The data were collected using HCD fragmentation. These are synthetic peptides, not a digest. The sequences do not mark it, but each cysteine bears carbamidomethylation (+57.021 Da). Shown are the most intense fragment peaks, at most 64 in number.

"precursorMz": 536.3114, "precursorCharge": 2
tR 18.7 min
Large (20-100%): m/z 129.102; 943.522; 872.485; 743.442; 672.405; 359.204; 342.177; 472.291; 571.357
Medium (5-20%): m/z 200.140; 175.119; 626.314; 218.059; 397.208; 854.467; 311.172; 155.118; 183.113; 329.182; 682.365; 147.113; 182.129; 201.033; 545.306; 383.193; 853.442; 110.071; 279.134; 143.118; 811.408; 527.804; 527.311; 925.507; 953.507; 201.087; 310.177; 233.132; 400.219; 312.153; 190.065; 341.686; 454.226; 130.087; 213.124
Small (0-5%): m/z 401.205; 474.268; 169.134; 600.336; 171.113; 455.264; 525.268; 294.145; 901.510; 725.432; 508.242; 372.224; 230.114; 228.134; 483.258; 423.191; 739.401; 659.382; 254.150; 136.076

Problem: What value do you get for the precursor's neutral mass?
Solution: (m/z − 1.00728) × 2 = 1070.608 Da.

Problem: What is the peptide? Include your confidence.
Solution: KAEATVIPSR, 0.99

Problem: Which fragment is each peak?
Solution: 175.12 is y1; 182.13 is b2-H2O; 183.11 is b2-NH3; 200.14 is b2; 201.09 is internal AE; 311.17 is b3-H2O; 312.15 is b3-NH3; 329.18 is b3; 342.18 is y3-NH3; 359.20 is y3; 372.22 is y7(2+); 383.19 is b4-NH3; 400.22 is b4; 401.21 is internal EATV; 455.26 is y4-NH3; 472.29 is y4; 483.26 is b5-H2O; 527.31 is prec-H2O(2+); 527.80 is prec-NH3(2+); 571.36 is y5; 600.34 is b6; 672.41 is y6; 725.43 is y7-H2O; 743.44 is y7; 854.47 is y8-H2O; 872.49 is y8; 925.51 is y9-H2O; 943.52 is y9

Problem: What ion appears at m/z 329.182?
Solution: Peak at m/z 329.182, assigned b3: the first 3 residues (KAE), charge 1+.

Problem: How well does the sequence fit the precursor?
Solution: With a calculated m/z of 536.3115, the error comes to -0.2 ppm.

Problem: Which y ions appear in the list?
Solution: y1, y3, y4, y5, y6, y7, y8 and y9.

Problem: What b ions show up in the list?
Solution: b2, b3, b4 and b6.